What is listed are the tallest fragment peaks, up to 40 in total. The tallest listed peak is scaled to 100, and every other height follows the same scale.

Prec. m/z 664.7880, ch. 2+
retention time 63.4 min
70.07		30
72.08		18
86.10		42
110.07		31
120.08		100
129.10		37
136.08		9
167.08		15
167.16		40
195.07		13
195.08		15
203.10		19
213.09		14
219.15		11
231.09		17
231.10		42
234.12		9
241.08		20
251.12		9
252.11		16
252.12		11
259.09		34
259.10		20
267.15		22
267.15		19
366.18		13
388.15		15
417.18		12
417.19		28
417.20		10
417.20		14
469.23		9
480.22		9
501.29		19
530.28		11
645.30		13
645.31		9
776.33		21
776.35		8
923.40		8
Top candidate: EEFFMDLHNF, probability 99%
Molecular formula: C62H81N13O18S; Monoisotopic mass: 1327.5543 Da; Mass error: +5.4 ppm; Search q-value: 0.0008; Protein's organism: Homo sapiens; Order not fixed by the main ion series: H8-F10
Marked peaks: y3 (417.19) | y4 (530.28) | y5 (645.30) | y6 (776.33) | y7 (923.40) | b2 (259.09) | b2-H2O (241.08) | b3-H2O (388.15) | a2 (231.10) | int. HN (252.11) | int. DLHN (480.22) | imm. L/I (86.10) | imm. H (110.07) | imm. F (120.08)

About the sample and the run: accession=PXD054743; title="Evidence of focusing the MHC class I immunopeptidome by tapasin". This one is from Homo sapiens. Non-denaturing cell lysis, MHC class I immunoaffinity purification with pan-HLA class I antibody W6/32, acid elution of peptides, fractionation into 9 peptide pools per line; DDA on a SCIEX TripleTOF 5600+. Which protease was used? None; the peptides were measured undigested. The mass spectrometer used for acquisition was TripleTOF 5600.